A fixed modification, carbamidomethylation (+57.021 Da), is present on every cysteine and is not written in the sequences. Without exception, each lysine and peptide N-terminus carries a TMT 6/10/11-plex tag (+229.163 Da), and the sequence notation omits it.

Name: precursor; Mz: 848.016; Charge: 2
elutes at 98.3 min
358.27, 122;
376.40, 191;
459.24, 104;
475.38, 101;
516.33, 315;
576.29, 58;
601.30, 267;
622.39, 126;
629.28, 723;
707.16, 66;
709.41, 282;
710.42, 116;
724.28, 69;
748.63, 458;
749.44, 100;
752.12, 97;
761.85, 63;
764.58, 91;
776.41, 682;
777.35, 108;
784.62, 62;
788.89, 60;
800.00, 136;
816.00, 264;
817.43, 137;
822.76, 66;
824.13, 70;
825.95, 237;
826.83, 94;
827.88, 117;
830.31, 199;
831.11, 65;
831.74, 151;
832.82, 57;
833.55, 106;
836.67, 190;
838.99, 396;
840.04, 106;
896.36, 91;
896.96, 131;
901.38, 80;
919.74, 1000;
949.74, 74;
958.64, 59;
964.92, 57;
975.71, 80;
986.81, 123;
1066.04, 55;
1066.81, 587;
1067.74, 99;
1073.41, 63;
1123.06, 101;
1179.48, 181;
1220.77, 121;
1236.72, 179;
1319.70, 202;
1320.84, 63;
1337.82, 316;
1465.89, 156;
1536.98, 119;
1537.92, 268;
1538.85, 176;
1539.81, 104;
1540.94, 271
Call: GATGIFPLSFVK
Match probability: 99%
Lower-ranked matches: n/a
Theoretical neutral mass: 1694.0173 Da; Intensity explained: 56%; Cleavages seen: 9 of 11; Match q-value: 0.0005; Taxon: Homo sapiens; Neutral mass: 1694.017 Da
Explained peaks:
  358.27 b2 or y1-H2O
  376.40 y1
  459.24 b3
  475.38 y2
  516.33 b4
  601.30 a5
  622.39 y3
  629.28 b5
  709.41 y4
  710.42 y4 13C
  776.41 b6
  777.35 b6 13C
  838.99 parent-H2O++
  901.38 y6-H2O
  919.74 y6
  958.64 a8
  1066.81 y7
  1067.74 y7 13C
  1073.41 b9
  1179.48 y8
  1220.77 b10
  1236.72 y9
  1319.70 b11
  1337.82 y10

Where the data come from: In terms of species, the sample is from Homo sapiens. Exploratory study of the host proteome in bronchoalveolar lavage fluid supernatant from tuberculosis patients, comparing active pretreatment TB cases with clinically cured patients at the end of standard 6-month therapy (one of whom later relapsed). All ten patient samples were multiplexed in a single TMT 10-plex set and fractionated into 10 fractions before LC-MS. Sample details: material: bronchoalveolar lavage fluid supernatant; mixed groups: active TB pretreatment and end of treatment in one TMT set; extract: albumin and IgG depleted, C18 StageTip fractionated peptides; fraction: fraction 9. Proteins were digested with trypsin. These are CID spectra acquired on Orbitrap Fusion Lumos. Low-resolution MS/MS; allow 0.5 m/z on fragment masses.